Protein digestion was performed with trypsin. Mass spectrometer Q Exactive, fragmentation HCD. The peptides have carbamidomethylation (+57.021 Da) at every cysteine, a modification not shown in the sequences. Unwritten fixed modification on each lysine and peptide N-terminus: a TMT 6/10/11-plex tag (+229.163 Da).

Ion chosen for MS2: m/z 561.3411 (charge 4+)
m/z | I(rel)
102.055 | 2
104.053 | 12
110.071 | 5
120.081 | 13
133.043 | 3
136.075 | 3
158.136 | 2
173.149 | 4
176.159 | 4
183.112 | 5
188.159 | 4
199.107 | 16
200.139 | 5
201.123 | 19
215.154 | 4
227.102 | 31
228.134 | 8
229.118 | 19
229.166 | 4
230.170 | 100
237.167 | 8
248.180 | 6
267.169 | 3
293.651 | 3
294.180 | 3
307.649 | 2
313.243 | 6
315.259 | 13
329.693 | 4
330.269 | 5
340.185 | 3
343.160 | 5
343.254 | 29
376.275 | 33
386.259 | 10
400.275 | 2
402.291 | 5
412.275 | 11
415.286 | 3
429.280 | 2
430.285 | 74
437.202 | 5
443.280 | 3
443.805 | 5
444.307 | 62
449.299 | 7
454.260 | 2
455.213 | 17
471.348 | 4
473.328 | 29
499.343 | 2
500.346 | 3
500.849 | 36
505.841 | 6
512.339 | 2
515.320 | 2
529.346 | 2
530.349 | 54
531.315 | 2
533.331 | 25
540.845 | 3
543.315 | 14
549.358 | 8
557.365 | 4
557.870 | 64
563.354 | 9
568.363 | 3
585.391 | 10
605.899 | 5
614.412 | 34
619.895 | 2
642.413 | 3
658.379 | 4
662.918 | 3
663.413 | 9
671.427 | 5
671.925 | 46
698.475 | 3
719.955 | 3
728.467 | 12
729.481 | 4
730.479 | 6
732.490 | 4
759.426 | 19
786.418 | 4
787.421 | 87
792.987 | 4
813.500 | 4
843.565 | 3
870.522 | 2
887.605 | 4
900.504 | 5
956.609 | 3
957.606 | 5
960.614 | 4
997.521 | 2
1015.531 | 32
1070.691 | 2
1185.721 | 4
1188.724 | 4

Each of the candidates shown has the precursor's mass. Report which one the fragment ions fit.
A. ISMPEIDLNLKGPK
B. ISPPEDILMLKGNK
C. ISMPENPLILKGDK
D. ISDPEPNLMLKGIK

The answer is ISMPEIDLNLKGPK, option A. Totals of matched b and y ions: 18 for A, 3 for B, 7 for C and 3 for D.

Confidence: 99%
Assignments: y1 = 376.275 | y2 = 473.328 | y2 2+ = 237.167 | y3 = 530.349 | y4 = 887.605 | y4 2+ = 444.307 | y5 2+ = 500.849 | y6 2+ = 557.870 | y7 2+ = 614.412 | y8 2+ = 671.925 | y9 2+ = 728.467 | y10 2+ = 792.987 | b1 = 343.254 | b2 = 430.285 | b4 = 658.379 | b5 = 787.421 | b6 = 900.504 | b7 = 1015.531 | y3-H2O = 512.339 | y6-NH3 2+ = 549.358 | y7-NH3 2+ = 605.899 | y8-H2O 2+ = 662.918 | y8-NH3 2+ = 663.413 | y9-NH3 2+ = 719.955 | b2-H2O = 412.275 | b3-H2O = 543.315 | b7-H2O = 997.521 | a1 = 315.259 | a2 = 402.291 | a3 = 533.331 | a5 = 759.426 | internal PE-CO = 199.107 | internal LN-CO = 200.139 | internal ID-CO = 201.123 | internal PE = 227.102 | internal LN = 228.134 | internal ID = 229.118 | internal PEI = 340.185 | internal DLN = 343.160 | internal KG = 415.286 | internal PEID = 455.213 | internal LK = 471.348 | internal NLK = 585.391 | internal NLKG = 642.413 | internal LNLK = 698.475 | imm(E) = 102.055 | imm(M) = 104.053 | intact tag = 230.170